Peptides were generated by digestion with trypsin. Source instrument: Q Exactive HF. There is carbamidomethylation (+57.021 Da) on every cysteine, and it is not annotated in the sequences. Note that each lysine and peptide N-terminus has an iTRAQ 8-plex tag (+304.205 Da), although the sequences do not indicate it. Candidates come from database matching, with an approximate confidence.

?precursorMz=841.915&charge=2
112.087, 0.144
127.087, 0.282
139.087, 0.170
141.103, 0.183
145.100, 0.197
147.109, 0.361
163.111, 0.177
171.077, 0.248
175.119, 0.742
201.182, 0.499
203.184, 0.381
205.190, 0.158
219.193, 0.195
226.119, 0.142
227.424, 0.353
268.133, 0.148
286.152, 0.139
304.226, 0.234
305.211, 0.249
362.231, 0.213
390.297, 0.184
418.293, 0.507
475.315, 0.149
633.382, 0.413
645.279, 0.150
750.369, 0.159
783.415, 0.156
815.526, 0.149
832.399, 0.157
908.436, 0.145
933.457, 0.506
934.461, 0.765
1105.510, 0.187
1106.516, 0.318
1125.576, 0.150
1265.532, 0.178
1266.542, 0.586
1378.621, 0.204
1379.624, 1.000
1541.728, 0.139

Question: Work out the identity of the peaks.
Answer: 175.12 = y1 | 418.29 = b1 | 933.46 = y8 | 305.21 = tag ion | 1105.51 = y10 | 390.30 = a1 | 1265.53 = y11 | 750.37 = b4 | 832.40 = y7 | 645.28 = y5-NH3 | 908.44 = b6 | 112.09 = immonium R-NH3 | 286.15 = y2-NH3

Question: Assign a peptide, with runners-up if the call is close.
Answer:
- LCGDTGLNNMQR: 99%

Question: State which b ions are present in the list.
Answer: b1, b4 and b6.